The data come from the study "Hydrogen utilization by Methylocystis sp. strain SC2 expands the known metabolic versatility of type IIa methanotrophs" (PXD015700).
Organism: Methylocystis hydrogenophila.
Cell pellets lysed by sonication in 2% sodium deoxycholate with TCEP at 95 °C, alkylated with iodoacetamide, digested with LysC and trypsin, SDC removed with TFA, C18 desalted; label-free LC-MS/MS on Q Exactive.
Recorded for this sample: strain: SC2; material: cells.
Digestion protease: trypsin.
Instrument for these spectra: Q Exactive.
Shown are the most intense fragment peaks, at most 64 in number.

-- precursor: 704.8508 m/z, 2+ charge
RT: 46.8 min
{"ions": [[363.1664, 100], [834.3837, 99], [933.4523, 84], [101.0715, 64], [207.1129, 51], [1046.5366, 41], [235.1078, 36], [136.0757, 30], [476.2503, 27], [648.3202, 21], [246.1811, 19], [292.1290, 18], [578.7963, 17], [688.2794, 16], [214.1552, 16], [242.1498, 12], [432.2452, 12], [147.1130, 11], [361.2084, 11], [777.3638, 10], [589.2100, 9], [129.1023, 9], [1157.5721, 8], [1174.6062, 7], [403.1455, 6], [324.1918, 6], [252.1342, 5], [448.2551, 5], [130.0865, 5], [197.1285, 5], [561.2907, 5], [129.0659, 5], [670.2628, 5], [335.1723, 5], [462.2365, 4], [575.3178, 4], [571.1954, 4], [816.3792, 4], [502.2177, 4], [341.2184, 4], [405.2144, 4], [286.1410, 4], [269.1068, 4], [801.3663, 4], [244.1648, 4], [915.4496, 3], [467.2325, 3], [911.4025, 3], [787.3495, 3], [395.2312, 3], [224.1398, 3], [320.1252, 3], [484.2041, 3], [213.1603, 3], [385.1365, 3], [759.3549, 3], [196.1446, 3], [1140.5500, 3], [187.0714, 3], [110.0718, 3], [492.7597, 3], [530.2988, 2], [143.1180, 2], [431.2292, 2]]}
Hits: {"AYQIVGESEADVK": 0.99}
Chemical formula: C61H97N15O23; Explained intensity: 87%; Bonds covered: 11 of 12; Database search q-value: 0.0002; Protein match: Transcription elongation factor GreA (greA, A0A9W6GT95); Protein positions: 98-110; Neutral mass: 1407.687 Da
Fragment annotation: 363.1664 (b3), 834.3837 (y8), 933.4523 (y9), 101.0715 (imm Q), 207.1129 (a2), 1046.5366 (y10), 235.1078 (b2), 136.0757 (imm Y), 476.2503 (b4), 648.3202 (y6), 246.1811 (y2), 292.1290 (YQ internal), 578.7963 (y11-H2O++), 214.1552 (QI-CO internal), 242.1498 (QI internal), 432.2452 (y4), 147.1130 (y1), 361.2084 (y3), 777.3638 (y7), 129.1023 (y1-H2O), 1157.5721 (y11-NH3), 1174.6062 (y11), 403.1455 (GESE internal), 448.2551 (a4), 130.0865 (y1-NH3), 561.2907 (y5), 335.1723 (a3), 575.3178 (b5), 816.3792 (y8-H2O), 341.2184 (QIV internal), 405.2144 (YQI internal), 286.1410 (VGE internal), 915.4496 (y9-H2O), 467.2325 (y9++), 213.1603 (IV internal), 759.3549 (y7-H2O), 187.0714 (GE internal)